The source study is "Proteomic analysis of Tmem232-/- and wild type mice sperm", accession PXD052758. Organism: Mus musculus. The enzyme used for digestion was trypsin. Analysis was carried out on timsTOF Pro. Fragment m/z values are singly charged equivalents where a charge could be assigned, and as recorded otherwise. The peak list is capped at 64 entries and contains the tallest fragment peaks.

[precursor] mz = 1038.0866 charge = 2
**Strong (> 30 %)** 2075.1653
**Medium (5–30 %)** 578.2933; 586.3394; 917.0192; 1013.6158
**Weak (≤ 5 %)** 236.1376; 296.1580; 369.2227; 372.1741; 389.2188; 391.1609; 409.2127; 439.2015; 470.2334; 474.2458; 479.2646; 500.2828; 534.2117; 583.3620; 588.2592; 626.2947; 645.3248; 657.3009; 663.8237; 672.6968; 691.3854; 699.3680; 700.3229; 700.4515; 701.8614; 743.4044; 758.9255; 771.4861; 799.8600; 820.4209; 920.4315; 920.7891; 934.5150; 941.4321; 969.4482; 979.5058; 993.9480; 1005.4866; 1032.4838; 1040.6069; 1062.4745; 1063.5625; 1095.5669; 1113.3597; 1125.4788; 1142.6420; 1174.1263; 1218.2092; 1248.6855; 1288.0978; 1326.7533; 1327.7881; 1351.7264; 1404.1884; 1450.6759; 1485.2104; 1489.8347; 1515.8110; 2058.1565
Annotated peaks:
586.34  b5
820.42  b7
917.02  y18++
1013.62  y11
1142.64  y12
1326.75  y14
1489.83  b14
2075.17  parent
Candidate sequences:
#1 NKPVFYALEGSVAIAGAVIR (confidence 90%)
Modified residues: none | Molecular formula: C96H155N25O26 | Theoretical neutral mass: 2074.1575 Da | Explained intensity: 49% | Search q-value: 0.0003 | Protein match: Glycerol kinase 2 (Gk2, Q9WU65) | Location: 311-330 | Taxon: Mus musculus